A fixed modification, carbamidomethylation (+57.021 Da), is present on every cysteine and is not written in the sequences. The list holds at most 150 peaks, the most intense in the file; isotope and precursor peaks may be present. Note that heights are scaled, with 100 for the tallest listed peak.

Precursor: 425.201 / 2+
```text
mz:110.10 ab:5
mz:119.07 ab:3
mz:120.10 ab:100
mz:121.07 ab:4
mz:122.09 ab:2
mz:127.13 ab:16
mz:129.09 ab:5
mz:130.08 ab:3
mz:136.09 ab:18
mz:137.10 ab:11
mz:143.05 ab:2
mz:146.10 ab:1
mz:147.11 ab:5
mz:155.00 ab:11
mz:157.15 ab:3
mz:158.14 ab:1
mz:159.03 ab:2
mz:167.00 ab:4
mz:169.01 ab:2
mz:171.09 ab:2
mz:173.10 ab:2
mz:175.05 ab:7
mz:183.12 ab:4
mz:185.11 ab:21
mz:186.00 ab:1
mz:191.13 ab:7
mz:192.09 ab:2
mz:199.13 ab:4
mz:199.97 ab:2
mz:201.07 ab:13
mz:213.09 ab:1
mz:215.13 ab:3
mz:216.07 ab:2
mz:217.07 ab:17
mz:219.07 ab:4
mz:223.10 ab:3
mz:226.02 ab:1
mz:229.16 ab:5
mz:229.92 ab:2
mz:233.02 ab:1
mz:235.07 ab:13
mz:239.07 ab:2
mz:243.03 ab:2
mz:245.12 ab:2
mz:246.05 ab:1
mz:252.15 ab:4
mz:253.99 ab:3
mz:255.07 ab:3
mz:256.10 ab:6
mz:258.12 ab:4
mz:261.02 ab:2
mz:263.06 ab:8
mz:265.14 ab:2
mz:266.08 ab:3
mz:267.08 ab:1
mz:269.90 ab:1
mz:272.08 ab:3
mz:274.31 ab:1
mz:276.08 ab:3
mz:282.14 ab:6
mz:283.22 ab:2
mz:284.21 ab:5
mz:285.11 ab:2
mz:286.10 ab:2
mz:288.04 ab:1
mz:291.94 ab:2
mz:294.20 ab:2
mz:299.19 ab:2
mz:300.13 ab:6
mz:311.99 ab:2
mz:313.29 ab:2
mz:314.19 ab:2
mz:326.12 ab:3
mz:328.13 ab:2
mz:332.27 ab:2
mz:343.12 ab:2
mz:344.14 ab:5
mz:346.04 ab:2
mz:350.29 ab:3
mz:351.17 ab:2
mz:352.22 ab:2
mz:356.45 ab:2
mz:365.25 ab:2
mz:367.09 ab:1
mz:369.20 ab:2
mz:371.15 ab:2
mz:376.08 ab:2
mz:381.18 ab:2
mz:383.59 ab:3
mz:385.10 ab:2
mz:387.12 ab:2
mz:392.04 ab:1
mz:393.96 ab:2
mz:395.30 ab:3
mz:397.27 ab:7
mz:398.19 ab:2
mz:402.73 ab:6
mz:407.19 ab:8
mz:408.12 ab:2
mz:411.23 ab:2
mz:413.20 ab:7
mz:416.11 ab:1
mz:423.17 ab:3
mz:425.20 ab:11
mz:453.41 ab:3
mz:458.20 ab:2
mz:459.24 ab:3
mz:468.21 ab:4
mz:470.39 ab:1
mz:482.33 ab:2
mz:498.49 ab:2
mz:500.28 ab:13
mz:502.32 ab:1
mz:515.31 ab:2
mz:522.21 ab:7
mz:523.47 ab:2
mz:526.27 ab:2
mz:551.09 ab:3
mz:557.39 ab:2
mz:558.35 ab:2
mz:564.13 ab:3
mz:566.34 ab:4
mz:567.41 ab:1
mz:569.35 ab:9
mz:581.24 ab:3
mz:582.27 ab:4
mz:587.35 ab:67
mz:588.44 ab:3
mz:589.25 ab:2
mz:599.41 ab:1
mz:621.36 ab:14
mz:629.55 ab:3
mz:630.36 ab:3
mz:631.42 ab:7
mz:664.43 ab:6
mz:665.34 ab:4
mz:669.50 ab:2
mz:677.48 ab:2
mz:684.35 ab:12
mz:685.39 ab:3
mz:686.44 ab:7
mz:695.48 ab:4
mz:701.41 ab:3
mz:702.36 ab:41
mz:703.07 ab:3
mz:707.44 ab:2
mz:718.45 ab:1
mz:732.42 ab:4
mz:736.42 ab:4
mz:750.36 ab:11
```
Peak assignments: 185.11 (y1); 300.13 (y2); 413.20 (y3); 500.28 (y4); 587.35 (y5); 702.36 (y6); 263.06 (b2); 282.14 (y2-H2O); 569.35 (y5-H2O); 684.35 (y6-H2O); 235.07 (a2); 588.44 (y5 iso1)
Proposed peptide: FDSSLDR(+10.01), probability 0.99
From protein: Peptidyl-prolyl cis-trans isomerase FKBP4 (FKBP4, Q02790) | Protein positions: 67-73 | Organism: Homo sapiens | Neutral mass: 848.387 Da | Order not fixed by the main ion series: none

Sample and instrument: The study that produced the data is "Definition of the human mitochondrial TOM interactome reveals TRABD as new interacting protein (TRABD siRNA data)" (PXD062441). Sampled organism(s): Homo sapiens. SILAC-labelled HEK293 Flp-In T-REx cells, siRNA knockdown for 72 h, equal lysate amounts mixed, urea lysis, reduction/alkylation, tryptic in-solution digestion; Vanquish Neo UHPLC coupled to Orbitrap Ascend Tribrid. Conditions of this sample: strain: HEK293 Flp-In T-REx; material: whole cell lysate; medium: SILAC DMEM high glucose with 10% dialyzed FBS; time: 72 h after siRNA transfection; silac mix: TRABD siRNA versus non-targeting siRNA. Digestion enzyme: trypsin. How were the spectra acquired? On Orbitrap Ascend, using HCD. Expect fragment mass errors of up to 0.5 m/z.